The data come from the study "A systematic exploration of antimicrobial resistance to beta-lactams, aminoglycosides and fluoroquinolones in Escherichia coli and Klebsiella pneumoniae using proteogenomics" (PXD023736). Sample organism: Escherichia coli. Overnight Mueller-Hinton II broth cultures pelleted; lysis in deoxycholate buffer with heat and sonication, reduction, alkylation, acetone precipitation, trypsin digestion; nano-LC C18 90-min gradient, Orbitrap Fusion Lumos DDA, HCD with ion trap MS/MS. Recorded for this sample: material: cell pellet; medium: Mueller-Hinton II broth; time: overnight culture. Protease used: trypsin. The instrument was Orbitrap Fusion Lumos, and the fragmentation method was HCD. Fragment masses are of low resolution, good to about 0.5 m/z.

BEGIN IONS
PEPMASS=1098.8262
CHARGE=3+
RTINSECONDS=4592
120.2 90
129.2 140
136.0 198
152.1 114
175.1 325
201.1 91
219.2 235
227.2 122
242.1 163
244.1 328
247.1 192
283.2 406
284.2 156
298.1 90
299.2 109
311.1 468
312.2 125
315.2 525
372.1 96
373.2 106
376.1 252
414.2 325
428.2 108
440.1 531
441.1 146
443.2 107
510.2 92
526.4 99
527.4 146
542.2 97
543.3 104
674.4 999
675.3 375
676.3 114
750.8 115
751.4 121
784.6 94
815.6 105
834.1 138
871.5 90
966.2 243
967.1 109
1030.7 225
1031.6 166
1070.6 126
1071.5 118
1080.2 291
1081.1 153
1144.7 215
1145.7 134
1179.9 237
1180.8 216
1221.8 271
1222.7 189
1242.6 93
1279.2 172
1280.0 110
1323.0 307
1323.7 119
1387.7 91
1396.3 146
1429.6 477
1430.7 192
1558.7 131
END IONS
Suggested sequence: M[+15.9949]YEFSDM[+15.9949]AEVESTLEQLANREDGPFVVR (90%)
Modifications: oxidation on M1 and oxidation on M7
Precursor mass error: -8.8 ppm
Matched intensity: 36%
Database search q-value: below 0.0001
Taxon: Escherichia coli
Precursor neutral mass: 3293.457 Da
Matched peaks: 674.4 -> y6; 440.1 -> b3; 311.1 -> b2; 283.2 -> a2; 675.3 -> y6 13C; 175.1 -> y1; 1080.2 -> y19++; 966.2 -> y17++; 1030.7 -> y18++; 1144.7 -> y20++; 136.0 -> imm. Y; 441.1 -> b3 13C; 373.2 -> y3; 815.6 -> y14++